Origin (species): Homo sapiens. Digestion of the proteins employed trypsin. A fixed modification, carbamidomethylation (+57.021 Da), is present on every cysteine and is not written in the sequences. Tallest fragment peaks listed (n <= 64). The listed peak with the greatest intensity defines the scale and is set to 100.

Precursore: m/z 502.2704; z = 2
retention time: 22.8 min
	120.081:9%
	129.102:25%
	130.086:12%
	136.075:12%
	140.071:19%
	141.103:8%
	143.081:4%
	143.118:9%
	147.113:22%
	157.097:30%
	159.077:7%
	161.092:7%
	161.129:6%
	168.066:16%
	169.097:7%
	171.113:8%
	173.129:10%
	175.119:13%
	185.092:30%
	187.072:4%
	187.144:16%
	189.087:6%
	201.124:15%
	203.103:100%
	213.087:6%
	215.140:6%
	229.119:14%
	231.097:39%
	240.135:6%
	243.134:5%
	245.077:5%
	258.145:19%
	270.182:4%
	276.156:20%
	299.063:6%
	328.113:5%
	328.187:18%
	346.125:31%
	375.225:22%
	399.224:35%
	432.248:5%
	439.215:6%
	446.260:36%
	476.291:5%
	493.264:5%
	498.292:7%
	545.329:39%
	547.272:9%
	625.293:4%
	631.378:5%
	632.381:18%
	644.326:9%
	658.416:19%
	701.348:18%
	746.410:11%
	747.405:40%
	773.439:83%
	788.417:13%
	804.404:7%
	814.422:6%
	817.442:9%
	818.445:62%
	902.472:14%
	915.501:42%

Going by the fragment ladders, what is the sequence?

Taking the precursor at m/z 502.2704 with its charge of 2+, we get a neutral mass of 1002.526 Da.

y series, reading in from the C-terminus, initial value water plus a proton (19.018):
y1 147.113: +128.095 = K
y2 276.156: +129.043 = a mass that would fit E
y3 375.225: +99.069 = V
y4 446.260: +71.035 = A
y5 545.329: +99.069 = V
y6 658.416: +113.087 = L/I
y7 773.439: +115.023 = D
Last y -> MH+ (whole peptide): 230.09 = a gap (could be E + T, or M + V, in either order)

b ladder (N-terminus first), start = proton (1.007):
b2 231.097: +230.090 = a gap (could be E + T, or M + V, in either order)
b3 346.125: +115.028 = D

Putting the steps together: [gap 230.090]DLVAV[gap 129.043]K. This is not a full sequence. Leu and Ile weigh the same, so both are written L.

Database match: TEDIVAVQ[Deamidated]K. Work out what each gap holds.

The gap of 230.090 is TE, calculated 230.090.
The gap of 129.043 is Q[Deamidated], calculated 129.043.
The whole peptide comes to 1002.523 Da, against 1002.526 measured.

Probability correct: 99%
Fragment assignments: 129.102 y1-H2O, 130.086 y1-NH3, 143.118 VA-CO internal, 147.113 y1, 171.113 VA internal, 201.124 DI-CO internal, 203.103 a2, 213.087 b2-H2O, 229.119 DI internal, 231.097 b2, 245.077 ED internal, 258.145 y2-H2O, 270.182 VAV internal, 276.156 y2, 328.113 b3-H2O, 328.187 DIV internal, 346.125 b3, 375.225 y3, 399.224 DIVA internal, 446.260 y4, 493.264 precursor-H2O 2+, 545.329 y5, 658.416 y6, 773.439 y7